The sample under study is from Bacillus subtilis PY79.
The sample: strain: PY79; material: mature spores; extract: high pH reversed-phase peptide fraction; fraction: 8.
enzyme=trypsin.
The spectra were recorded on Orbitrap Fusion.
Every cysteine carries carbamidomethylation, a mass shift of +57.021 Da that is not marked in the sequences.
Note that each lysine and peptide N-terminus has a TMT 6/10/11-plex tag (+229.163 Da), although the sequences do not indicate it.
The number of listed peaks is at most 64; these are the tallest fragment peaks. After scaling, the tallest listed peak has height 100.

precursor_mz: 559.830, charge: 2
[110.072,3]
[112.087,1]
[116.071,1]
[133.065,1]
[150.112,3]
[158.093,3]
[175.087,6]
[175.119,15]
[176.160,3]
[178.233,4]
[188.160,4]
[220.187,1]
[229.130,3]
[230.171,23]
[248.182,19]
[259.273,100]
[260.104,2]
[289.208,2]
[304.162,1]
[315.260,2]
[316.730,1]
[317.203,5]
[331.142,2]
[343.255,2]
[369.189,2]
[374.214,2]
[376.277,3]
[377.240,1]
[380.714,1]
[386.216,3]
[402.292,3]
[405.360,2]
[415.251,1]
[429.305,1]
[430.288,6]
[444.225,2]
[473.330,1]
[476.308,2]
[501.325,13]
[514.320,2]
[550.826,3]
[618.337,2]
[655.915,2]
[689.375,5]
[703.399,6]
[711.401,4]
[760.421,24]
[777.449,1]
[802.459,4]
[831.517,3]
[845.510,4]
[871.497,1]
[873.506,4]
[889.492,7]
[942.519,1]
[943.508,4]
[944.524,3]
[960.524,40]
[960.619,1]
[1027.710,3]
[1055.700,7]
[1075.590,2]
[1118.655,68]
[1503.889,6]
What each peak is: 112.087: imm. R-NH3, 158.093: y1-NH3, 175.119: y1, 229.130: y2-NH3, 230.171: tag ion, 289.208: a1, 317.203: b1, 331.142: int. AW(ox)G, 402.292: a2, 430.288: b2, 444.225: int. IAW(ox)G, 473.330: a3, 501.325: b3, 550.826: p-H2O^2+, 618.337: y5, 689.375: y6, 703.399: b4, 760.421: b5, 802.459: y7, 845.510: a6, 873.506: b6, 1118.655: p
First choice: SIAW(ox)GIAR (prob. 0.90)
PTMs: oxidation on W4
Molecular formula: C48[13C]4H84N13[15N]O13
Monoisotopic mass: 1117.6447 Da
Matched intensity: 44%
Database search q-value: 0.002
From protein: Enoyl-[acyl-carrier-protein] reductase [NADH] FabI (fabI, P54616)
Order not shown by the fragments: none